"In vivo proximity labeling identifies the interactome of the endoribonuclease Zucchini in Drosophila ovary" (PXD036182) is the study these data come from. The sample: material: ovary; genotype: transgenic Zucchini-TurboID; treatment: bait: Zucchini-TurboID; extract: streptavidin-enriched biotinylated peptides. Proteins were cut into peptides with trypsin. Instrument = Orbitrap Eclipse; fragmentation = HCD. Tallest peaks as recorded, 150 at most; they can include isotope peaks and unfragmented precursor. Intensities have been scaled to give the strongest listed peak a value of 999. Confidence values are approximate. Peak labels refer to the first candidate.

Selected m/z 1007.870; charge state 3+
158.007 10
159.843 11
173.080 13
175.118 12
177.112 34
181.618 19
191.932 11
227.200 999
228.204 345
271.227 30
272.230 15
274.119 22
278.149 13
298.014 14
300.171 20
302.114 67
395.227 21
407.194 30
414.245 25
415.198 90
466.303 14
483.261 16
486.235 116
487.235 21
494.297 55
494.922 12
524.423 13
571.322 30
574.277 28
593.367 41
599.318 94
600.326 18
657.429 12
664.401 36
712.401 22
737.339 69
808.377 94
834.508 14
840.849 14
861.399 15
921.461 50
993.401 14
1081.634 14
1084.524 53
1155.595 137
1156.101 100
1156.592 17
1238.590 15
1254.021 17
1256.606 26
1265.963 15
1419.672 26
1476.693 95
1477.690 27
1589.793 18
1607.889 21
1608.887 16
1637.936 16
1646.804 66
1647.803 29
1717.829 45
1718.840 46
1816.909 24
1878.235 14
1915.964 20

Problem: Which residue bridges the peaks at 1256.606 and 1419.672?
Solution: Observed difference: 163.066. Matching residue: tyrosine (Y). Residue mass: 163.063.

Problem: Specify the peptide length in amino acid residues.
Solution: The peptide is 28 residues long.

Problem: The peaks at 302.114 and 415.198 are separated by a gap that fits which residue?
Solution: Gap of 113.084 observed, consistent with residue mass 113.084 for leucine or isoleucine (L/I).

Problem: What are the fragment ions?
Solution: 1155.60 = y22 2+ | 486.24 = b4 | 1156.10 = y22 2+ M+1 | 1476.69 = y13 | 599.32 = b5 | 808.38 = y7 | 415.20 = b3 | 737.34 = y6 | 302.11 = b2 | 1646.80 = y15 | 494.30 = int(PPTVV) | 1084.52 = y9 | 921.46 = y8 | 1718.84 = y16 M+1 | 1717.83 = y16 | 593.37 = int(PPTVVV) | 571.32 = a5 | 1647.80 = y15 M+1 | 574.28 = y5 | 1477.69 = y13 M+1 | 1256.61 = y11 | 1419.67 = y12 | 414.25 = y4 | 1816.91 = y17 | 712.40 = b6 | 274.12 = a2 | 487.24 = b4 M+1 | 395.23 = int(PPTV) | 300.17 = int(WL) | 1915.96 = y18 | 600.33 = b5 M+1 | 1238.59 = y11-H2O | 175.12 = y1

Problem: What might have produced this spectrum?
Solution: DWLALIPPTVVVAGLGYTAYLAYC(cam)PAAR - 0.99